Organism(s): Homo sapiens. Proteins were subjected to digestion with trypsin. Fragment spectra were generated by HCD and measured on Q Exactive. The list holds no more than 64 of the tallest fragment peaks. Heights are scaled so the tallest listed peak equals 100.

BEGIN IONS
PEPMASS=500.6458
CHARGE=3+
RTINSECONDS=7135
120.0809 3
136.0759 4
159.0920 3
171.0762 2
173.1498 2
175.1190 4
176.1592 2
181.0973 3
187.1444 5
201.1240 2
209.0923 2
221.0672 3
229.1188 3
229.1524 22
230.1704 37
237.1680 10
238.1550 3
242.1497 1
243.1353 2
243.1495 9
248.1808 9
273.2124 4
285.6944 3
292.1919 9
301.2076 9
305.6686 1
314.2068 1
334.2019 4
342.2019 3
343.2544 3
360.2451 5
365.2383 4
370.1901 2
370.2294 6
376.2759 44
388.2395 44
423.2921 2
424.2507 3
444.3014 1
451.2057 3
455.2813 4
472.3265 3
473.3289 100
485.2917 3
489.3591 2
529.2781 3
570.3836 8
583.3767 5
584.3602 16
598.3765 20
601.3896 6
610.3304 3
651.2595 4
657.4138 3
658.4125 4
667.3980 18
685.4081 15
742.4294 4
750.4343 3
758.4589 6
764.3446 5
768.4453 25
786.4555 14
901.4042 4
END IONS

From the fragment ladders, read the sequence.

A precursor at m/z 500.6458 with charge 3+ means a neutral mass of 1498.916 Da.

Beginning at water plus a proton (19.018), read the y ions from the C-terminus:
y1 376.2759: +357.2581 = K(+229.16)
y2 473.3289: +97.0530 = P
y3 601.3896: +128.0607 = Q
MH+ - last y ion: 898.53 = a gap, left open

Take a proton (1.007) as the start and read the b series from the N-terminus:
b1 301.2076: +300.2003 = A with the terminal +229.16
b2 388.2395: +87.0319 = S
b3 485.2917: +97.0522 = P
b4 598.3765: +113.0848 = L/I
b5 685.4081: +87.0316 = S
b6 786.4555: +101.0474 = T

From b 786.4555, y 601.3896 and the neutral mass: 113.09 = L/I

Match: [TMT6plex]-ASPISTIQPK[TMT6plex], calculated mass 1498.912 Da. The masses do not tell L from I, so that choice is not read from the ladders.

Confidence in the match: 0.99
Fragment annotation: 201.1240: int IS, 230.1704: cleaved tag, 237.1680: y2++, 242.1497: int IQ, 273.2124: a1, 301.2076: b1, 360.2451: a2, 370.2294: b2-H2O, 376.2759: y1, 388.2395: b2, 473.3289: y2, 485.2917: b3, 570.3836: a4, 583.3767: y3-H2O, 584.3602: y3-NH3, 598.3765: b4, 601.3896: y3, 657.4138: a5, 667.3980: b5-H2O, 685.4081: b5, 758.4589: a6, 768.4453: b6-H2O, 786.4555: b6